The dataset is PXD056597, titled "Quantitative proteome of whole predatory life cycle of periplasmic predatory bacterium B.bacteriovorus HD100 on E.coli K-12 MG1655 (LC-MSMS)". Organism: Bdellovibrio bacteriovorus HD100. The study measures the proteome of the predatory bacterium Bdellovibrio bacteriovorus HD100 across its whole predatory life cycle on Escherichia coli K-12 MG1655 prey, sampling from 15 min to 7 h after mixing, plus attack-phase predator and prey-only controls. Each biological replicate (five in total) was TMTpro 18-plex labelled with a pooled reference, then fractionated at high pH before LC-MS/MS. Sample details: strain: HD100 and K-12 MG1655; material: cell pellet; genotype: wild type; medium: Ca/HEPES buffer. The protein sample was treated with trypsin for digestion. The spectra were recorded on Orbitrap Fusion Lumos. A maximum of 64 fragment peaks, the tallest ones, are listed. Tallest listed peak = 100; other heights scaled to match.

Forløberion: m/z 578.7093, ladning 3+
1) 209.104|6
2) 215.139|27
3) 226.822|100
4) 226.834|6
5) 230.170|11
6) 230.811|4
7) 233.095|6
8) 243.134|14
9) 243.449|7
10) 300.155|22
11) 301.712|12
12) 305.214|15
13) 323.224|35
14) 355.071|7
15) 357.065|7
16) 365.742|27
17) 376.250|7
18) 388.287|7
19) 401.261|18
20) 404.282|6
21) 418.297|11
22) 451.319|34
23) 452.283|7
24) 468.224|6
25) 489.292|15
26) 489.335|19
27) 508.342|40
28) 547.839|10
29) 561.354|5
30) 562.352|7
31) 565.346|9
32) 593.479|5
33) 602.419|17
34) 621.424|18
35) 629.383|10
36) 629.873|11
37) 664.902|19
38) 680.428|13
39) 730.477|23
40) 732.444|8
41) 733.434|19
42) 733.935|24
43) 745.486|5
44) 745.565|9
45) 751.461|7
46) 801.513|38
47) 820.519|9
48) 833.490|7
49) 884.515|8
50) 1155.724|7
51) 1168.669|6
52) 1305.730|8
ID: (+304.21)-AILQAIAQIGK(+304.21)
P(correct): 0.99
PTMs: a TMTpro tag on the N-terminus and a TMTpro tag on K11; Elemental formula: C67[13C]14H142N16[15N]4O20; Monoisotopic mass: 1733.1060 Da; Mass error: +0.0 ppm; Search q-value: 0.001
Fragment annotation:
m/z 305.214: whole tag
m/z 376.250: b1
m/z 451.319: y1
m/z 489.335: b2
m/z 508.342: y2
m/z 602.419: b3
m/z 621.424: y3
m/z 730.477: b4
m/z 801.513: b5
m/z 820.519: y5